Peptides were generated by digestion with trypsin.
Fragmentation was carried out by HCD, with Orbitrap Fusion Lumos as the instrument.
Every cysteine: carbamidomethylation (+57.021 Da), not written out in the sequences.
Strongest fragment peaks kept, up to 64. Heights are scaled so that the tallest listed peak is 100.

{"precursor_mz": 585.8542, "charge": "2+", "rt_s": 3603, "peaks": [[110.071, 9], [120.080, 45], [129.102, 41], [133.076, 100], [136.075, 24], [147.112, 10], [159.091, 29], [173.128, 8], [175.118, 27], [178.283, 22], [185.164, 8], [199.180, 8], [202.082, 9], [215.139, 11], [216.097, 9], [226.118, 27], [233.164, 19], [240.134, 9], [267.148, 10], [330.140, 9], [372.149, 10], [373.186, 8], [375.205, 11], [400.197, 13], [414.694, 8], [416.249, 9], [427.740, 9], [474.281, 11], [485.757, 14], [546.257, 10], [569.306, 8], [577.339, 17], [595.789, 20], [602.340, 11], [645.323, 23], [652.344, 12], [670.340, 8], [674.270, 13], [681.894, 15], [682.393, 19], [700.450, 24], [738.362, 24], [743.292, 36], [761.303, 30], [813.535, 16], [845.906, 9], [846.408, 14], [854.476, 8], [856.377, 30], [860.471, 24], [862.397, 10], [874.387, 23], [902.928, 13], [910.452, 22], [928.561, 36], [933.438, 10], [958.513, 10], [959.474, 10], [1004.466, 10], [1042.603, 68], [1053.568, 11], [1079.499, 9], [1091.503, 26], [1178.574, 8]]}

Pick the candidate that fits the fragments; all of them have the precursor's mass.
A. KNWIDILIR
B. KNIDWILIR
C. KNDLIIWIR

It's C: KNDLIIWIR.

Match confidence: confident, 99%
Marked peaks:
mz,ion
159.091,imm(W)
175.118,y1
226.118,b2-NH3
474.281,y3
577.339,parent-NH3^2
700.450,y5
813.535,y6
928.561,y7
1042.603,y8